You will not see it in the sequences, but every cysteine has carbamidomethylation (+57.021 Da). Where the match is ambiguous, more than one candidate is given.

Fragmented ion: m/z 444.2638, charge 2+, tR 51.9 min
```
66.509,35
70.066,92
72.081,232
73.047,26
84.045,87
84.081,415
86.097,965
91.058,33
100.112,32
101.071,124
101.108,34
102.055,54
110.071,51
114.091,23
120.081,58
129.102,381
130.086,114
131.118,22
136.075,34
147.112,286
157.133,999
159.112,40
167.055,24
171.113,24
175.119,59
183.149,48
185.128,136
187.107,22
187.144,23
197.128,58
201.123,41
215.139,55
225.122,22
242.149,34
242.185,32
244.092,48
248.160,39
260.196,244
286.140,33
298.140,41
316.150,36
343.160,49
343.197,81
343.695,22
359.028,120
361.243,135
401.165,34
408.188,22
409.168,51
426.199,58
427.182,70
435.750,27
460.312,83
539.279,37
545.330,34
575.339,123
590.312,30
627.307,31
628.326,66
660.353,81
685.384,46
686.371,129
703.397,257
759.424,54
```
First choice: AIQDVTIK (90%) or KVDLGDLK (5%)
More than one sequence is compatible with the scan.
Mods: none
Formula: C39H70N10O13
Calculated monoisotopic mass: 886.5124 Da
Precursor mass error: +0.7 ppm
Share of listed intensity explained: 79%
Backbone bonds with an ion: 6 of 7
Matched peaks (first sequence): 157.133: a2, 86.097: Imm-L/I, 84.081: Imm-K-NH3, 129.102: y1-H2O, 147.112: y1, 703.397: y6, 260.196: y2, 72.081: Imm-V, 185.128: b2, 361.243: y3, 686.371: y6-NH3, 101.071: Imm-Q, 575.339: y5, 130.086: y1-NH3, 84.045: Imm-Q-NH3, 460.312: y4, 343.197: y6-H2O^2, 628.326: b6, 197.128: int(TI-H2O), 215.139: int(TI), 343.160: int(QDV), 244.092: int(QD), 685.384: y6-H2O, 298.140: int(DVT-H2O), 201.123: int(VT), 316.150: int(DVT), 242.149: int(IQ), 101.108: Imm-K, 242.185: y2-H2O, 435.750: precursor-NH3^2, 187.144: int(TI-CO)

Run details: The sample comes from Mus musculus. Sample details: strain: Pkd1 flox/flox; Pax8rtTA; TetOCre; material: primary kidney cell culture; extract: anti-Anks3 immunoprecipitate, 75 kDa gel band. Peptides were generated by digestion with trypsin. The instrument was Q Exactive Plus.